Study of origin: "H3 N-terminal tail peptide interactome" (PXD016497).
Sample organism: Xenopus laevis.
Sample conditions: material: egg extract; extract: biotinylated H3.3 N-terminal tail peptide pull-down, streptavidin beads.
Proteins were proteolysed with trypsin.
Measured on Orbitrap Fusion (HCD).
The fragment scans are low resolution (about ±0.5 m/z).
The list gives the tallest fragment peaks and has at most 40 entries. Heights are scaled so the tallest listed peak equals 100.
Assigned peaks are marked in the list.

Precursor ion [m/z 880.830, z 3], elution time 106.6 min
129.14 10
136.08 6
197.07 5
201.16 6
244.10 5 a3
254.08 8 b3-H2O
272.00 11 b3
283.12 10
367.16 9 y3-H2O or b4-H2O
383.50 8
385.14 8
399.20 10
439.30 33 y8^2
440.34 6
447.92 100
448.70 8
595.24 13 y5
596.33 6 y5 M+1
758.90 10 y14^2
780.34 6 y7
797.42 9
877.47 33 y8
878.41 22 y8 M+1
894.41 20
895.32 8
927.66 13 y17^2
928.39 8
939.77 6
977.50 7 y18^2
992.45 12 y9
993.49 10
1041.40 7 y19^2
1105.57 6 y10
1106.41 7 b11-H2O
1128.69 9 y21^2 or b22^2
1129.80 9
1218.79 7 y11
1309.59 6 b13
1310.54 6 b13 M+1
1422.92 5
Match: (ac)-AASLSSEVHSLGQLLIDPGKPLPLR
Estimated probability: 99%
Molecular formula: C118H198N32O36
Calculated mass: 2639.4647 Da
Cleavages seen: 12 of 24
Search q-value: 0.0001
Source protein: Deoxyhypusine hydroxylase (dohh, Q66KT3)
Location: 2-26
Protein's organism: Xenopus laevis
Precursor neutral mass: 2639.468 Da
Residues whose order the peaks leave open: A1-S3, L4-S6, H9-L11, G12-Q13, G19-K20, P21-R25